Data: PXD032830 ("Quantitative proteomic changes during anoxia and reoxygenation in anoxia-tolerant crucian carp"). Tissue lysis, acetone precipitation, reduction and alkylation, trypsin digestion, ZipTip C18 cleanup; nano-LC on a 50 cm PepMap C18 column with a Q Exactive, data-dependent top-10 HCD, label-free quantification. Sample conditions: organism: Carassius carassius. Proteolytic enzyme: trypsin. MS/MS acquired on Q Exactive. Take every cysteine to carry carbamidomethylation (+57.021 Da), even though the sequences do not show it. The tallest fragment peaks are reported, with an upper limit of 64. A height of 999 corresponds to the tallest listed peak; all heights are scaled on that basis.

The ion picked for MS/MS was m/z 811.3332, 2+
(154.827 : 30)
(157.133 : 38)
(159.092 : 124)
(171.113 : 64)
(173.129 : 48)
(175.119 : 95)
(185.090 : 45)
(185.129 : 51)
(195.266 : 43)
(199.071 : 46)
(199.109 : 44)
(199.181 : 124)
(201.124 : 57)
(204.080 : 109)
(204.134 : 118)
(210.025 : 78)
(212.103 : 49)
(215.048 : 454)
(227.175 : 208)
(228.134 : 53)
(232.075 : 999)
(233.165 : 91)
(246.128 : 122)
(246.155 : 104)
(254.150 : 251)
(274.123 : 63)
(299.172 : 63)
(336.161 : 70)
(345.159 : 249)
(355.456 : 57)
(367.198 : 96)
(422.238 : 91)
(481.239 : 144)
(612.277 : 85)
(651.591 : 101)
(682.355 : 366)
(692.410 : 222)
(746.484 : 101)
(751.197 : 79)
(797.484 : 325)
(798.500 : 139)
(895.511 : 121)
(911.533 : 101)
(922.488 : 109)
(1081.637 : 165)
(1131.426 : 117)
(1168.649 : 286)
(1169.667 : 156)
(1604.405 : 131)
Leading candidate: ACIFGDWCMNYGK, 99%
Elemental formula: C71H100N18O20S3; Error: -0.3 ppm; Precursor neutral mass: 1620.652 Da
Labelled peaks: [(204.134, "y2"), (367.198, "y3"), (481.239, "y4"), (612.277, "y5"), (232.075, "b2"), (345.159, "b3"), (204.080, "a2"), (159.092, "imm(W)")]